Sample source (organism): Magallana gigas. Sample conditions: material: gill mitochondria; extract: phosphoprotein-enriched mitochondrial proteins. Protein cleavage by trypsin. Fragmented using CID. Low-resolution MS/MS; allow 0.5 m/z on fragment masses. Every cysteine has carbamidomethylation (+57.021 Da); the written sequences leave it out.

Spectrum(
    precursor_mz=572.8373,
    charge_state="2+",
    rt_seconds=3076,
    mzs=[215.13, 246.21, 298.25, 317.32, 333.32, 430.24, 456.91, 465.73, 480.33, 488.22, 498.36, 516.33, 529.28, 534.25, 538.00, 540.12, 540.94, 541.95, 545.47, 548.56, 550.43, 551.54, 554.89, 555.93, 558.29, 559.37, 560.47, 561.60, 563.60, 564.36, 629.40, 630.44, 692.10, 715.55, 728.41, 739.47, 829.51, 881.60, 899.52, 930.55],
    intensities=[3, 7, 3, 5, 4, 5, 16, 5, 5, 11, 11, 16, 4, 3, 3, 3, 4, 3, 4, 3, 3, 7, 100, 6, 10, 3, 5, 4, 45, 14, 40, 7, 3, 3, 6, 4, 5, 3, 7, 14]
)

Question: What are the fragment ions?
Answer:
b2 215.13
y2 246.21
b3-H2O 298.25
y3 317.32
y4 430.24
y9-H2O(2+) 456.91
b5-H2O 498.36
b5 516.33
y5 558.29
prec-H2O(2+) 563.60
y6 629.40
y6+i 630.44
b7 715.55
y7 728.41
y8 829.51
b9-H2O 881.60
b9 899.52
y9 930.55

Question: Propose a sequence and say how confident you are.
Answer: ITTTVAQIAAR (confidence 99%)

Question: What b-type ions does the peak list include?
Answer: b2, b5, b7 and b9.